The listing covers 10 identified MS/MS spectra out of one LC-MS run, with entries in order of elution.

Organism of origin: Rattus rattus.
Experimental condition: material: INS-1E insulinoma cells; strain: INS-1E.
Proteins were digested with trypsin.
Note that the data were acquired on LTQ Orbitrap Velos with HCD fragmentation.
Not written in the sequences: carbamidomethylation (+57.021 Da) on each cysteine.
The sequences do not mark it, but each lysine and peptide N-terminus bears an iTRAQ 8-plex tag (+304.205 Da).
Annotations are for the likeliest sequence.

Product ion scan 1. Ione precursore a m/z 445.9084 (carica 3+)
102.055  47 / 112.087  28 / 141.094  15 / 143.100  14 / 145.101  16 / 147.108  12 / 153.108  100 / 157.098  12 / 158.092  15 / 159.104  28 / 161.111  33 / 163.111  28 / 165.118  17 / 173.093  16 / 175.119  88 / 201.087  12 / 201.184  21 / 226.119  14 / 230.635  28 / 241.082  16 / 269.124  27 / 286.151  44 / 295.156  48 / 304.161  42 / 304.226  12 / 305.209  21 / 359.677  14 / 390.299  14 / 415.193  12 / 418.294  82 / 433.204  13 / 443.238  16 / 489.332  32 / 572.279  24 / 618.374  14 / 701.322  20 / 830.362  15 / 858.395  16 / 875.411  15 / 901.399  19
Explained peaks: 175.119 y1+, 304.161 y2+, 230.635 y3++, 295.156 y4++, 359.677 y5++, 418.294 b1+, 489.332 b2+, 618.374 b3+, 158.092 y1-NH3+, 286.151 y2-H2O+, 443.238 y3-NH3+, 572.279 y4-NH3+, 701.322 y5-NH3+, 830.362 y6-NH3+, 415.193 y6-H2O++, 901.399 y7-NH3+, 390.299 a1+, 173.093 AE-CO internal, 201.087 AE internal, 102.055 immonium E, 112.087 immonium R-NH3, 305.209 whole tag
Likeliest peptide: LAEEERER, firm

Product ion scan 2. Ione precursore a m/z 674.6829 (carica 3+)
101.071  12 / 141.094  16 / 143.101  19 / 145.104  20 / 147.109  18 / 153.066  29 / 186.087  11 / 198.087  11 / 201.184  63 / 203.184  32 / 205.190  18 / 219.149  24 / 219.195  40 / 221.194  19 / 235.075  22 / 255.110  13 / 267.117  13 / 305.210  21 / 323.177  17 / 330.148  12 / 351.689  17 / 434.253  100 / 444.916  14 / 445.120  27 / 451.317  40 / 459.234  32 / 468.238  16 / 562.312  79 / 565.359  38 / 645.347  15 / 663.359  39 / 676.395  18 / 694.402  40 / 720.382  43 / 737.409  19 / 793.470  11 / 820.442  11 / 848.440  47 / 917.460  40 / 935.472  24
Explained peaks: 451.317 y1+, 565.359 y2+, 694.402 y3+, 793.470 y4+, 434.253 b1+, 562.312 b2+, 663.359 b3+, 720.382 b4+, 848.440 b5+, 935.472 b6+, 676.395 y3-H2O+, 645.347 b3-H2O+, 917.460 b6-H2O+, 820.442 a5+, 186.087 GQ internal, 235.075 SM(+15.99) internal, 101.071 immonium Q, 305.210 whole tag
Likeliest peptide: EQTGQSM(+15.99)FVENK, firm

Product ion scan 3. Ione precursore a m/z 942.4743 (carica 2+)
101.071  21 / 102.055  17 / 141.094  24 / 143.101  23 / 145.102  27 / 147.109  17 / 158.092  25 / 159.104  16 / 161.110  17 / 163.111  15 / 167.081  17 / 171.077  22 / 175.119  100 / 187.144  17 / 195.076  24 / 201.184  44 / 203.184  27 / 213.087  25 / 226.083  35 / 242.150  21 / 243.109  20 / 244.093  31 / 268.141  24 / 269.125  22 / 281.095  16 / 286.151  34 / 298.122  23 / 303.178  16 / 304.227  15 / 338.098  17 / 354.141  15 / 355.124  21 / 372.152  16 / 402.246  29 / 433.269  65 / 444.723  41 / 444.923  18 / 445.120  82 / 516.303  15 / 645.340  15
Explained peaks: 175.119 y1+, 303.178 y2+, 402.246 y3+, 433.269 b1+, 158.092 y1-NH3+, 286.151 y2-NH3+, 516.303 b2-CH4SO+, 354.141 QNE-H2O internal, 372.152 QNE internal, 101.071 immonium Q, 102.055 immonium E
Likeliest peptide: QM(+15.99)ETSTLQNEVQR, good

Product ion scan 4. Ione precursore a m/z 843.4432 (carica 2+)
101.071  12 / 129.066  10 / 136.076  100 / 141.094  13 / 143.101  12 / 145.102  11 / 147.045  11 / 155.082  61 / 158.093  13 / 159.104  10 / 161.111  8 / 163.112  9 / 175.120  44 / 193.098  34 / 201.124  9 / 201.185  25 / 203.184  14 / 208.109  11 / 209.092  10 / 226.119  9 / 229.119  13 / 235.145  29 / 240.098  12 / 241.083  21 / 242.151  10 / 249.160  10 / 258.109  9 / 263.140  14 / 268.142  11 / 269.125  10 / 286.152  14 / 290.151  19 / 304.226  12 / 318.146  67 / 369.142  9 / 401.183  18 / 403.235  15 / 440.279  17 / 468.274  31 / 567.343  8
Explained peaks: 175.120 y1+, 468.274 b1+, 567.343 b2+, 158.093 y1-NH3+, 286.152 y2-NH3+, 440.279 a1+, 318.146 PGY internal, 101.071 immonium Q, 136.076 immonium Y
Likeliest peptide: YVEEQPGYLQR, good

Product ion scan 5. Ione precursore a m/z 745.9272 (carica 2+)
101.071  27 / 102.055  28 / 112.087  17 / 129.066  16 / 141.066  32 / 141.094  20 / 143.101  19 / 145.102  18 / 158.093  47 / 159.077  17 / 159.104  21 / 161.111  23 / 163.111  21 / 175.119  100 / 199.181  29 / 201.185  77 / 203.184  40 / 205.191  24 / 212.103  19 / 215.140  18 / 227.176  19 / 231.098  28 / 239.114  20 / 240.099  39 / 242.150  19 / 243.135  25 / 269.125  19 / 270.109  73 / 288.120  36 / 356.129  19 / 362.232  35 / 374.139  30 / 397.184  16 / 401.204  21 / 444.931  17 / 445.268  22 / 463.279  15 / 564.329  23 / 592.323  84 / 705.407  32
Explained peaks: 175.119 y1+, 362.232 b1+, 463.279 b2+, 592.323 b3+, 705.407 b4+, 158.093 y1-NH3+, 445.268 b2-H2O+, 564.329 a3+, 101.071 immonium Q, 102.055 immonium E, 112.087 immonium R-NH3
Likeliest peptide: GTELLLQQER, firm

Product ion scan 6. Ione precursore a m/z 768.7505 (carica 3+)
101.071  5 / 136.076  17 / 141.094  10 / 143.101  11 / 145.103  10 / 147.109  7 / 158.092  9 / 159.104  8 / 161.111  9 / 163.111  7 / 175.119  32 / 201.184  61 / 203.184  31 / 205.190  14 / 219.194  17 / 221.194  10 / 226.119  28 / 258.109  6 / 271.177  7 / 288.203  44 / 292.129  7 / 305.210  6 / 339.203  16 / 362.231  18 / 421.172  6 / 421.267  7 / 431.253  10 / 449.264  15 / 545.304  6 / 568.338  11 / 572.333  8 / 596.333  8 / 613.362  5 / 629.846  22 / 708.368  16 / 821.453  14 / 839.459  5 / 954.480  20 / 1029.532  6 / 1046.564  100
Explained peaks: 175.119 y1+, 288.203 y2+, 545.304 y4+, 708.368 y5+, 821.453 y6+, 1046.564 y8+, 362.231 b1+, 449.264 b2+, 596.333 b3+, 572.333 b5++, 629.846 b6++, 158.092 y1-NH3+, 271.177 y2-NH3+, 1029.532 y8-NH3+, 431.253 b2-H2O+, 421.267 a2+, 568.338 a3+, 226.119 PQ internal, 258.109 QE internal, 292.129 YQ internal, 339.203 PQL internal, 421.172 YQE internal, 101.071 immonium Q, 136.076 immonium Y, 305.210 whole tag
Likeliest peptide: GSFKDDPQLYQEIR, firm

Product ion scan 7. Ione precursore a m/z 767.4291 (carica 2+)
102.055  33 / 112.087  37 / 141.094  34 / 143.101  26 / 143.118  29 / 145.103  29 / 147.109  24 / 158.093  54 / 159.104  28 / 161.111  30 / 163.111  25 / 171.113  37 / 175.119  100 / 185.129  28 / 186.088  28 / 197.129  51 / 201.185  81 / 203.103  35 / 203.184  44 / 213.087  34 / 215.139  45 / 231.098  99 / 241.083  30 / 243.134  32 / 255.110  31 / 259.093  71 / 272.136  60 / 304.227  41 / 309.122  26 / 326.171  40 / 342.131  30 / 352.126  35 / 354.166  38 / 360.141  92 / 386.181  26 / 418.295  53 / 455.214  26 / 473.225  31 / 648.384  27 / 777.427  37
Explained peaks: 175.119 y1+, 418.295 b1+, 648.384 b3+, 777.427 b4+, 158.093 y1-NH3+, 272.136 y2-NH3+, 386.181 y3-NH3+, 342.131 TEE-H2O internal, 360.141 TEE internal, 473.225 TEEL internal, 102.055 immonium E, 112.087 immonium R-NH3
Likeliest peptide: LTEELAVANNR, good

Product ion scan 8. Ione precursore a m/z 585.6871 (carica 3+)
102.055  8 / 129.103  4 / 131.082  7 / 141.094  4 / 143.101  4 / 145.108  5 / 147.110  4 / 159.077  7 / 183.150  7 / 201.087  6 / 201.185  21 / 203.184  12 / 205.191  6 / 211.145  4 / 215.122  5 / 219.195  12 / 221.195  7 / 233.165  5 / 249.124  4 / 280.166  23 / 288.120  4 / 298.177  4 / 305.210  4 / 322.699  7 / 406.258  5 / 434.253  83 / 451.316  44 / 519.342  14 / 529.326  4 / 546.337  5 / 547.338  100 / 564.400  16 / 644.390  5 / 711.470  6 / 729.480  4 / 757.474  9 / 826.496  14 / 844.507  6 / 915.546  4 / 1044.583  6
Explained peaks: 451.316 y1+, 564.400 y2+, 711.470 y3+, 434.253 b1+, 547.338 b2+, 644.390 b3+, 757.474 b4+, 844.507 b5+, 915.546 b6+, 1044.583 b7+, 529.326 b2-H2O+, 826.496 b5-H2O+, 406.258 a1+, 519.342 a2+, 729.480 a4+, 131.082 SA-CO internal, 159.077 SA internal, 183.150 LP-CO internal, 201.087 AE internal, 211.145 LP internal, 280.166 PLS-H2O internal, 288.120 SAE internal, 298.177 PLS internal, 102.055 immonium E, 305.210 whole tag
Likeliest peptide: ELPLSAEFLK, firm

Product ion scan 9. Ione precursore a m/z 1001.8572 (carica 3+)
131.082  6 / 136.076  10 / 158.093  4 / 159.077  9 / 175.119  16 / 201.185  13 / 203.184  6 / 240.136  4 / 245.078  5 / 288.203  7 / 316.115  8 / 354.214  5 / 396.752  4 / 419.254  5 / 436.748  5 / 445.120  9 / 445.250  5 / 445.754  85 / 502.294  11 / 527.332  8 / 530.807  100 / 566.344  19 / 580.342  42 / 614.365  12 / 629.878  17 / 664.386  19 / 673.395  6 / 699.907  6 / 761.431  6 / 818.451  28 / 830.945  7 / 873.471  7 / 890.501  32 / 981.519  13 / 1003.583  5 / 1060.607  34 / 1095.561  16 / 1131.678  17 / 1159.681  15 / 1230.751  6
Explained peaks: 175.119 y1+, 288.203 y2+, 419.254 b1+, 890.501 b5+, 445.754 b5++, 1003.583 b6+, 502.294 b6++, 1060.607 b7+, 530.807 b7++, 1159.681 b8+, 580.342 b8++, 629.878 b9++, 673.395 b10++, 830.945 b13++, 158.093 y1-NH3+, 527.332 y5-CH4SO+, 614.365 y6-CH4SO+, 761.431 y7-CH4SO+, 818.451 y8-CH4SO+, 981.519 y9-CH4SO+, 1095.561 y10-CH4SO+, 873.471 b5-NH3+, 436.748 b5-H2O++, 664.386 b10-H2O++, 699.907 b11-H2O++, 1131.678 a8+, 131.082 SA-CO internal, 159.077 SA internal, 245.078 ED internal, 316.115 AED internal, 136.076 immonium Y
Likeliest peptide: NRTVDIGVVSAEDALNYGFSGVM(+15.99)LR, good

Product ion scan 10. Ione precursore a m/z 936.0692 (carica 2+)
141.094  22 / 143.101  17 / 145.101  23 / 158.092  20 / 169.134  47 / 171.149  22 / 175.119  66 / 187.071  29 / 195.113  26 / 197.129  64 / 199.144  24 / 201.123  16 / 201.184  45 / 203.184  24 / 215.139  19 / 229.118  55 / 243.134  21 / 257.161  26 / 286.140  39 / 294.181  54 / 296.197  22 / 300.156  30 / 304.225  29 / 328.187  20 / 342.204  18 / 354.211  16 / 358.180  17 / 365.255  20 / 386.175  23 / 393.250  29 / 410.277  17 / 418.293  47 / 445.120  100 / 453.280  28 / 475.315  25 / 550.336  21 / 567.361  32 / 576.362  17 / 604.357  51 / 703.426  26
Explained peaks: 175.119 y1+, 567.361 y5+, 418.293 b1+, 475.315 b2+, 604.357 b3+, 703.426 b4+, 158.092 y1-NH3+, 257.161 y2-NH3+, 453.280 y4-NH3+, 550.336 y5-NH3+, 576.362 a3+, 286.140 GEV internal, 294.181 PPV internal, 296.197 PVV internal, 328.187 EVV internal, 342.204 VEL internal, 393.250 PPVV internal
Likeliest peptide: LGEVVELLFPPVVR, good